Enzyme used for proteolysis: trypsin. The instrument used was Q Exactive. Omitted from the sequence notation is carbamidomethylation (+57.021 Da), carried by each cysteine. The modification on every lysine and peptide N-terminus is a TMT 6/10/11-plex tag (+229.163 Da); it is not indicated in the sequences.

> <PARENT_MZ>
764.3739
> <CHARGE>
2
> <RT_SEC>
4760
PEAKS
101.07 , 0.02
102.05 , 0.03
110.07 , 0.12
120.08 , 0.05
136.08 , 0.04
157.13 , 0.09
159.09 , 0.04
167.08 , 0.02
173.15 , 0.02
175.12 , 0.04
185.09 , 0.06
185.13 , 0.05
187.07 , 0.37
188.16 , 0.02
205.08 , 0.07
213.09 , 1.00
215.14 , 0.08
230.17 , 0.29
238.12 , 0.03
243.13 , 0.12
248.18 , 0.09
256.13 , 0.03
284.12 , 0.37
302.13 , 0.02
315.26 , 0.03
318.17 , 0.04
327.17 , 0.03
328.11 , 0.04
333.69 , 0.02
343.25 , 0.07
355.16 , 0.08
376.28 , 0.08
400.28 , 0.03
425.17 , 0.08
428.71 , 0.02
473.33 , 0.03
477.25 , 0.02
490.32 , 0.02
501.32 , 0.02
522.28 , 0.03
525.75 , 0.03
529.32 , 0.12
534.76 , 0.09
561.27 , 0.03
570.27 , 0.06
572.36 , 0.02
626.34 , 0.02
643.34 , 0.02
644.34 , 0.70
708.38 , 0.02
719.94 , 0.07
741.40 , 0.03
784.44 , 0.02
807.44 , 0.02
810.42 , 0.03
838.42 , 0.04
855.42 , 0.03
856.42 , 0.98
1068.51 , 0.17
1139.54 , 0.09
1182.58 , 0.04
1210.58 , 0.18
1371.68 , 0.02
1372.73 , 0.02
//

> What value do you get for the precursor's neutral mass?
1526.733 Da; that is (m/z − 1.00728) times 2.

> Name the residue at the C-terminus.
The residue is glycine (G).

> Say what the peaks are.
205.08 [y2 +EG], 318.17 [y3 +I], 343.25 [b1 +L], 400.28 [b2 +G], 529.32 [b3 +E], 644.34 [b4 +D], 741.40 [b5 +P], 856.42 [b6 +D], 1068.51 [b8 +PD], 1139.54 [b9 +A], 1210.58 [b10 +A], 187.07 [y2-H2O], 626.34 [b4-H2O], 838.42 [b6-H2O], 315.26 [a1], 501.32 [a3], 1182.58 [a10], 157.13 [internal AI-CO], 185.09 [internal DP-CO], 185.13 [internal AI], 213.09 [internal DP], 215.14 [internal IE-CO], 243.13 [internal IE], 284.12 [internal PDA], 328.11 [internal DPD], 355.16 [internal PDAA], 425.17 [internal DPDP], 102.05 [immonium E], 230.17 [intact tag]

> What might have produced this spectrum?
LGEDPDPDAAIEG 99%

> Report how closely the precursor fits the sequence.
A theoretical m/z of 764.3724 puts the error at +1.9 ppm.